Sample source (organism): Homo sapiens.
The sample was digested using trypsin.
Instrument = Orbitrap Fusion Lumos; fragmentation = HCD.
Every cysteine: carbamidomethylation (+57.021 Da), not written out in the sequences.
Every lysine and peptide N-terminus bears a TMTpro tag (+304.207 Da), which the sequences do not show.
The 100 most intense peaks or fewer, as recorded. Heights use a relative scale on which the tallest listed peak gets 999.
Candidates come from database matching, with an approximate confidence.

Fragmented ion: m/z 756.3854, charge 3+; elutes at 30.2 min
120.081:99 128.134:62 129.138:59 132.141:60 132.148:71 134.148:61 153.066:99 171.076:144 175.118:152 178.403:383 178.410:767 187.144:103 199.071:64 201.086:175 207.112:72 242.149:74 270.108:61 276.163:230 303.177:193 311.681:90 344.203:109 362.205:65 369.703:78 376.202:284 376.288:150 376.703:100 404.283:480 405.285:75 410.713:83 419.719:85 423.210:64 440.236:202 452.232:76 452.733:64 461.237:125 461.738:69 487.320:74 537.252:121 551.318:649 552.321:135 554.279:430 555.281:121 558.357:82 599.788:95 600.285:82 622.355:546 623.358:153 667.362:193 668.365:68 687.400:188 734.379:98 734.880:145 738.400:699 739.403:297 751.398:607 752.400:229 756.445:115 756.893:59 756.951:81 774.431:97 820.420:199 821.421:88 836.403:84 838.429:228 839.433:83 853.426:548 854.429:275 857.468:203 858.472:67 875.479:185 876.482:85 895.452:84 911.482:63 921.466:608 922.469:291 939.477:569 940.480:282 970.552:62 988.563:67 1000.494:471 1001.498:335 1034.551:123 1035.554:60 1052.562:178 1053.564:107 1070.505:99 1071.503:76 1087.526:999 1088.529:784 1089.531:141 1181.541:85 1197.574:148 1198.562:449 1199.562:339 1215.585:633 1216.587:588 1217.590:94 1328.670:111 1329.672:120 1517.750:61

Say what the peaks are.
175.118 y1, 303.177 y2, 440.236 y3, 554.279 y4, 667.362 y5, 738.400 y6, 369.703 y6++, 853.426 y7, 1000.494 y8, 1087.526 y9, 1215.585 y10, 1328.670 y11, 404.283 b1, 551.318 b2, 622.355 b3, 751.398 b4, 838.429 b5, 939.477 b6, 1052.562 b7, 423.210 y3-NH3, 537.252 y4-NH3, 836.403 y7-NH3, 1070.505 y9-NH3, 1197.574 y10-H2O, 1198.562 y10-NH3, 599.788 y10-NH3++, 487.320 b2-CH4SO, 558.357 b3-CH4SO, 687.400 b4-CH4SO, 774.431 b5-CH4SO, 820.420 b5-H2O, 875.479 b6-CH4SO, 921.466 b6-H2O, 988.563 b7-CH4SO, 1034.551 b7-H2O, 376.288 a1, 911.482 a6, 201.086 internal AE, 242.149 internal IQ, 120.081 immonium F, 128.134 reporter ion, 129.138 reporter ion, 132.141 reporter ion, 132.148 reporter ion, 134.148 reporter ion, 405.285 b1 isotope, 552.321 b2 isotope, 555.281 y4 isotope, 600.285 y10-NH3++ isotope, 623.358 b3 isotope, 668.365 y5 isotope, 739.403 y6 isotope, 752.400 b4 isotope, 821.421 b5-H2O isotope, 839.433 b5 isotope, 854.429 y7 isotope, 876.482 b6-CH4SO isotope, 922.469 b6-H2O isotope, 940.480 b6 isotope, 1001.498 y8 isotope, 1035.554 b7-H2O isotope, 1053.564 b7 isotope, 1071.503 y9-NH3 isotope, 1088.529 y9 isotope, 1089.531 y9 2nd isotope, 1199.562 y10-NH3 isotope, 1216.587 y10 isotope, 1217.590 y10 2nd isotope, 1329.672 y11 isotope

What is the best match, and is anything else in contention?
VM[Oxidation]AESTIQSFDAINHQR
Reliability: confident, 99%

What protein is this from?
Paternally-expressed gene 3 protein (PEG3, Q9GZU2), residues 801 to 817.

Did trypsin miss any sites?
Zero missed sites.

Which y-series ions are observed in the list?
y1, y2, y3, y4, y5, y6, y7, y8, y9, y10 and y11.